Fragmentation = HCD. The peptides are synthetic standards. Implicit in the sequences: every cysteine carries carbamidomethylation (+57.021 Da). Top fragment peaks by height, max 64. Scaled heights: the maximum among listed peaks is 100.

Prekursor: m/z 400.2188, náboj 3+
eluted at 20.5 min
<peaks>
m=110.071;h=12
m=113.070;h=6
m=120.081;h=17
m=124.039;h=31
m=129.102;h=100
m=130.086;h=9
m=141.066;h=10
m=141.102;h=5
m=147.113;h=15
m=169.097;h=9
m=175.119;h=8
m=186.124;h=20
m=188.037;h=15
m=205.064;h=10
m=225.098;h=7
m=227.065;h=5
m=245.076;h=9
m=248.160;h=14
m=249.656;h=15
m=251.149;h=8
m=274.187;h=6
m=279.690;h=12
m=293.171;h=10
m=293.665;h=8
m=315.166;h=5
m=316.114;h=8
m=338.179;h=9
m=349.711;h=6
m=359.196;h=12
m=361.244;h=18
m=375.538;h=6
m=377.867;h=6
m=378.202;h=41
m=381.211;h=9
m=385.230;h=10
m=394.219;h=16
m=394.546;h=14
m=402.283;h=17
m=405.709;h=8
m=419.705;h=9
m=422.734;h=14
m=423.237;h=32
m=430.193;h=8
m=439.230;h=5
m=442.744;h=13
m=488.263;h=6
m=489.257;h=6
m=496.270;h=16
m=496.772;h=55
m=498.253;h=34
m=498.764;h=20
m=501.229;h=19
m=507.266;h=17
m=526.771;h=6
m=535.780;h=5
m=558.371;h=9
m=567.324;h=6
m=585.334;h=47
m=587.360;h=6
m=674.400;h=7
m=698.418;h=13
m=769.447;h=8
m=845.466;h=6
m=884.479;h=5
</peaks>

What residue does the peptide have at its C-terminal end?
Lysine, written K.

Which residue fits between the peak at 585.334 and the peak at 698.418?
Observed difference: 113.084. Matching residue: leucine or isoleucine (L/I). Residue mass: 113.084.

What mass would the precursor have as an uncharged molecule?
The value is 1197.635 Da, the product of (m/z − 1.00728) and 3.

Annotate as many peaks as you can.
110.071  immonium H
129.102  y1-H2O
130.086  y1-NH3
147.113  y1
169.097  b2-NH3
186.124  b2
248.160  y2
249.656  y4++
293.171  y5++
315.166  b3
316.114  internal EDA
338.179  internal LSH
349.711  y6++
361.244  y3
381.211  y10+++
385.230  y7++
394.219  precursor-H2O+++
394.546  precursor-NH3+++
419.705  b8++
430.193  b4
439.230  internal SHLT
442.744  y8++
501.229  b5
507.266  y9++
526.771  b10++
567.324  y5-H2O
585.334  y5
698.418  y6
884.479  y8

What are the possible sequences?
GKEDALSHLTK [confident]